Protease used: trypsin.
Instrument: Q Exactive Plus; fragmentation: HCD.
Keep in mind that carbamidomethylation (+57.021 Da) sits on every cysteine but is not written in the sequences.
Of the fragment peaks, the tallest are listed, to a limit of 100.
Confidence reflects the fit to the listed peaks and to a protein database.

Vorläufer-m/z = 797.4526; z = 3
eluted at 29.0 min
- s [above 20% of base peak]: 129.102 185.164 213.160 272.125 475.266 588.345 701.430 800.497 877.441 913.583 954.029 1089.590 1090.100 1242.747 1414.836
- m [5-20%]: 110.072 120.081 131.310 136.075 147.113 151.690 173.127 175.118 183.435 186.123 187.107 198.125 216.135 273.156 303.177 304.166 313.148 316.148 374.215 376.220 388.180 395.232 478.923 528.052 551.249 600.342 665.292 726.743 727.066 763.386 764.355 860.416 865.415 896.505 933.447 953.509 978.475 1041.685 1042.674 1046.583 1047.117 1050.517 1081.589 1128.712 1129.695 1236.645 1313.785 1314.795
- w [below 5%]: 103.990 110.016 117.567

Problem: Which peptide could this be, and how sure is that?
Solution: IVSGKDYNVTANSKLVIITAGAR [0.99]

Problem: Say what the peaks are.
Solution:
136.075 → Imm-Y
175.118 → y1
185.164 → a2
186.123 → int(GK)
187.107 → int(VS)
198.125 → int(SK-18)
213.160 → b2
216.135 → int(SK)
273.156 → int(SGK)
303.177 → y3
374.215 → y4
388.180 → int(SGKD)
475.266 → y5
588.345 → y6
600.342 → b6
701.430 → y7
800.497 → y8
860.416 → b8-17
877.441 → b8
913.583 → y9
953.509 → y18^2
1041.685 → y10
1089.590 → y21^2
1128.712 → y11
1242.747 → y12
1313.785 → y13
1314.795 → y13 iso1
1414.836 → y14

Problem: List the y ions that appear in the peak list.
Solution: y1, y3, y4, y5, y6, y7, y8, y9, y10, y11, y12, y13, y14, y18 and y21.

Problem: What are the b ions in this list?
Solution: b2, b6 and b8.